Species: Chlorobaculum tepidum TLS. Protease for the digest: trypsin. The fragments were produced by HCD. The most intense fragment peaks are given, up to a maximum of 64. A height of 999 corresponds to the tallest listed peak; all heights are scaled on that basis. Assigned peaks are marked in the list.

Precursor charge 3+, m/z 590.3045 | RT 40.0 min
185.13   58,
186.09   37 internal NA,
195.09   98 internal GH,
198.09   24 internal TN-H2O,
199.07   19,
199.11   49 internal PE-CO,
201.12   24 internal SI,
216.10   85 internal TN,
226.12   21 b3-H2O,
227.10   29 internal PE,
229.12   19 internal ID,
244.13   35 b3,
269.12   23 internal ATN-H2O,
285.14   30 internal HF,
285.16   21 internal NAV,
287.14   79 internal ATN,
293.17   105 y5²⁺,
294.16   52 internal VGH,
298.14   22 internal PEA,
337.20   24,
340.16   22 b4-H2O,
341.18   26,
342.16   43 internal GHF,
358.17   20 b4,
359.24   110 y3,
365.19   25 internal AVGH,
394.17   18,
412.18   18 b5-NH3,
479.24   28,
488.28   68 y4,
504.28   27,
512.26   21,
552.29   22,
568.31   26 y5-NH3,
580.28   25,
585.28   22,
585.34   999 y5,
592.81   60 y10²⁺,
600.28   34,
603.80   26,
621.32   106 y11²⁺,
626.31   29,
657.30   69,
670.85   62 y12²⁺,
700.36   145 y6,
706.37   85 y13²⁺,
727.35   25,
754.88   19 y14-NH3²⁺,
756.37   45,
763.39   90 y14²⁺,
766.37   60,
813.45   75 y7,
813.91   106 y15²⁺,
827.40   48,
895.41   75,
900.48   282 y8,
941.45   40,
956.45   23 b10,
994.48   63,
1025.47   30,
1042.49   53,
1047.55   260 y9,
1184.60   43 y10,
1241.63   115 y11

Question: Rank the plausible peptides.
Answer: AATNAVGHFSIDPEALR - 0.99
Looks chimeric with: ALVEFDESIR/2 at m/z 589.81, with 185.13: b2, 504.28: y4, 766.37: y6, 895.41: y7, 994.48: y8